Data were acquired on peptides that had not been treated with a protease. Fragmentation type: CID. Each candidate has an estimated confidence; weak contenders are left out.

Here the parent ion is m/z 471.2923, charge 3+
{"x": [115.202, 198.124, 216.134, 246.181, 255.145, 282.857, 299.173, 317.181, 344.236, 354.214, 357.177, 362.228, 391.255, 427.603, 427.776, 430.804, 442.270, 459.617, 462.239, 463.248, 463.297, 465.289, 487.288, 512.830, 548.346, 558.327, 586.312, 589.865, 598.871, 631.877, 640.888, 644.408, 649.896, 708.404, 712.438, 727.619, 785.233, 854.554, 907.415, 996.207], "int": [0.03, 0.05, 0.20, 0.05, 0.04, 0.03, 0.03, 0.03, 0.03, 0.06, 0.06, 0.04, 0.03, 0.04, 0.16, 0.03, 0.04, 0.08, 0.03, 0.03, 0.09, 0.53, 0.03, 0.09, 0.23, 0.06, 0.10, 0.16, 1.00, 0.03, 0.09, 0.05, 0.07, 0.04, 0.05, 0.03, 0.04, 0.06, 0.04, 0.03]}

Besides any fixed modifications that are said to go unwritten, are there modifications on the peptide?
Negative.

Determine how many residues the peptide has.
The peptide is 13 residues long.

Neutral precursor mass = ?
In daltons, 1410.855, from (m/z − 1.00728) × 3.

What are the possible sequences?
  SKTAVAPIERVKL, probability 99%

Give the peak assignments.
198.124: b2-H2O; 216.134: b2; 299.173: b3-H2O; 317.181: b3; 427.776: y7 2+; 463.297: y8 2+; 465.289: p-H2O 3+; 487.288: b5; 512.830: y9 2+; 548.346: y10 2+; 558.327: b6; 589.865: y11-H2O 2+; 598.871: y11 2+; 631.877: b12-H2O 2+; 640.888: b12 2+; 644.408: y5; 854.554: y7

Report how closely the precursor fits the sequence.
The error is -0.6 ppm relative to the theoretical m/z of 471.2926.

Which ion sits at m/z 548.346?
The ion at m/z 548.346 is y10 2+, corresponding to the last 10 residues (AVAPIERVKL), charge 2+.